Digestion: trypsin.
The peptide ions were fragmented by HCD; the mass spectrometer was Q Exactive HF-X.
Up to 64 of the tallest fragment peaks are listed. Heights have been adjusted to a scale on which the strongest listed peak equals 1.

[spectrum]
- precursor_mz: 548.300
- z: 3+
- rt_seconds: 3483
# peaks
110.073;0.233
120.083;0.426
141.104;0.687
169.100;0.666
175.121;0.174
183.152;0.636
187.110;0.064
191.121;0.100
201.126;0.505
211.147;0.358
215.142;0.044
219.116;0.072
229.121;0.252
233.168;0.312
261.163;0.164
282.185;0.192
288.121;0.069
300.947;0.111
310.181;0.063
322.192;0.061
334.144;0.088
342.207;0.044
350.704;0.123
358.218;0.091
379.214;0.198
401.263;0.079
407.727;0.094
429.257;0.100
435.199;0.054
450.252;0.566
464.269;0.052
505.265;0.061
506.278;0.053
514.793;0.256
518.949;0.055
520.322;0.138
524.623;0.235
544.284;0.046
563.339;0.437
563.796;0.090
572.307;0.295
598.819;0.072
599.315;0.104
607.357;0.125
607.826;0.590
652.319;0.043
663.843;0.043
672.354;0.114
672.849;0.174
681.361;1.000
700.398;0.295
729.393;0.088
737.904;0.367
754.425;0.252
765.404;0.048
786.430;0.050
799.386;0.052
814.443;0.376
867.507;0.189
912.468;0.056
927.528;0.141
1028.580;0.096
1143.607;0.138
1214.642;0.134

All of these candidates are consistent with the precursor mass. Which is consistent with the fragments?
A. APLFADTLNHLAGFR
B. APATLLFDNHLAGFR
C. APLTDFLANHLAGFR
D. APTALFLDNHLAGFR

Result: A, APLFADTLNHLAGFR.

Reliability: fairly confident, 90%
Explained peaks: 175.12 = y1 | 322.19 = y2 | 379.21 = y3 | 450.25 = y4 | 563.34 = y5 | 700.40 = y6 | 350.70 = y6++ | 814.44 = y7 | 407.73 = y7++ | 927.53 = y8 | 464.27 = y8++ | 1028.58 = y9 | 514.79 = y9++ | 1143.61 = y10 | 572.31 = y10++ | 1214.64 = y11 | 607.83 = y11++ | 681.36 = y12++ | 737.90 = y13++ | 786.43 = y14++ | 524.62 = y14+++ | 169.10 = b2 | 282.19 = b3 | 429.26 = b4 | 506.28 = y9-NH3++ | 563.80 = y10-NH3++ | 598.82 = y11-H2O++ | 599.32 = y11-NH3++ | 672.35 = y12-H2O++ | 672.85 = y12-NH3++ | 729.39 = y13-NH3++ | 141.10 = a2 | 401.26 = a4 | 183.15 = internal PL-CO | 191.12 = internal FA-CO | 211.15 = internal PL | 215.14 = internal TL | 219.12 = internal FA | 233.17 = internal LF-CO | 261.16 = internal LF | 288.12 = internal ADT | 334.14 = internal FAD | 358.22 = internal PLF | 544.28 = internal PLFAD | 110.07 = imm(H) | 120.08 = imm(F)